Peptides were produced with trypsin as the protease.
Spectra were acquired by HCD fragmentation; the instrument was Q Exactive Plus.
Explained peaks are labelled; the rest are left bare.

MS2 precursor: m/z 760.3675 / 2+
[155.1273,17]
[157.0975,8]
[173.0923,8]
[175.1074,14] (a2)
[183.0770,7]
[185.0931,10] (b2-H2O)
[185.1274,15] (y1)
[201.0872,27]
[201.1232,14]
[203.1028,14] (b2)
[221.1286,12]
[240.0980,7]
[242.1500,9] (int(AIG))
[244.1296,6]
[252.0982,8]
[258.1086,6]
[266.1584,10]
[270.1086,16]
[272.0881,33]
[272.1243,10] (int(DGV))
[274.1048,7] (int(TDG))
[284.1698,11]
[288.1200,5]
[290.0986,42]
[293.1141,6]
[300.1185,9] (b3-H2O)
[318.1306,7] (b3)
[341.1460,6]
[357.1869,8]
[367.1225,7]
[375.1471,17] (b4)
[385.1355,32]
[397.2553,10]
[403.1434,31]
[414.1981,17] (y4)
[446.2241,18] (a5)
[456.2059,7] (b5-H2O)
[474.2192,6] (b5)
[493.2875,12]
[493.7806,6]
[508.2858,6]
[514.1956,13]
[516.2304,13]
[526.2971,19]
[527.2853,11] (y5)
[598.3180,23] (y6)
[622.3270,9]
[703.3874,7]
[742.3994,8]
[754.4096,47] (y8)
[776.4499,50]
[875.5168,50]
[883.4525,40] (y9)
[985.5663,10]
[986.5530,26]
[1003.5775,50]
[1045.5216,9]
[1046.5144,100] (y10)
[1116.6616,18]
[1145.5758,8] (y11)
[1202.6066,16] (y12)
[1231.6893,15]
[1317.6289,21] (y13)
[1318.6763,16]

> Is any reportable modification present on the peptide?
Yes, it has a heavy SILAC label on R15.

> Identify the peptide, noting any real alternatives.
TTDGVYEGVAIGGDR(+10) 0.99

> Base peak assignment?
The identity of the m/z 1046.5144 peak is y10: the last 10 residues (YEGVAIGGDR), charge 1+.

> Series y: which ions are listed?
y1, y4, y5, y6, y8, y9, y10, y11, y12 and y13.

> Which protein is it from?
ATP-citrate synthase (ACLY, P53396), residues 677 to 691.